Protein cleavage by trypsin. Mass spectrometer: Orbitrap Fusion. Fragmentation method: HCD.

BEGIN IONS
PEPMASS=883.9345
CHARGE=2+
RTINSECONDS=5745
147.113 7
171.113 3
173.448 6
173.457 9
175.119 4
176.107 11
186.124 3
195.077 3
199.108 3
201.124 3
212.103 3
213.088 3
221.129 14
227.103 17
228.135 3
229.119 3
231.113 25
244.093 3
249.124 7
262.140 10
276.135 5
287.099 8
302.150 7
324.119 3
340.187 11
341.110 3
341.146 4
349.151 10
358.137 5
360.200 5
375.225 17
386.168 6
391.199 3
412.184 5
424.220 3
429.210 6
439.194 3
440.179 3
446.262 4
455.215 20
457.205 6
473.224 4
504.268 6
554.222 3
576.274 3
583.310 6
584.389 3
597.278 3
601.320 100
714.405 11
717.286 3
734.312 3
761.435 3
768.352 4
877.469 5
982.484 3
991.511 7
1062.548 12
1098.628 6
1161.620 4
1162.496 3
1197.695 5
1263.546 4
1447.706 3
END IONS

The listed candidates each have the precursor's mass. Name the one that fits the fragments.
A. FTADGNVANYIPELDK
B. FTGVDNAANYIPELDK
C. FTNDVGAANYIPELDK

Best fit: A
Count of matched b and y ions: 12 for A, 10 for B and 10 for C.

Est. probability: 99%
Interpreted peaks:
- 147.113: y1
- 171.113: VA internal
- 199.108: PE-CO internal
- 201.124: LD-CO internal
- 221.129: a2
- 227.103: PE internal
- 229.119: LD internal
- 231.113: b2-H2O
- 244.093: ADG internal
- 249.124: b2
- 262.140: y2
- 287.099: DGN internal
- 302.150: b3-H2O
- 340.187: IPE internal
- 349.151: ANY internal
- 358.137: ADGN internal
- 375.225: y3
- 386.168: DGNV internal
- 391.199: NYI internal
- 455.215: PELD internal
- 504.268: y4
- 583.310: y5-H2O
- 601.320: y5
- 714.405: y6
- 877.469: y7
- 991.511: y8
- 1062.548: y9
- 1161.620: y10
- 1447.706: y13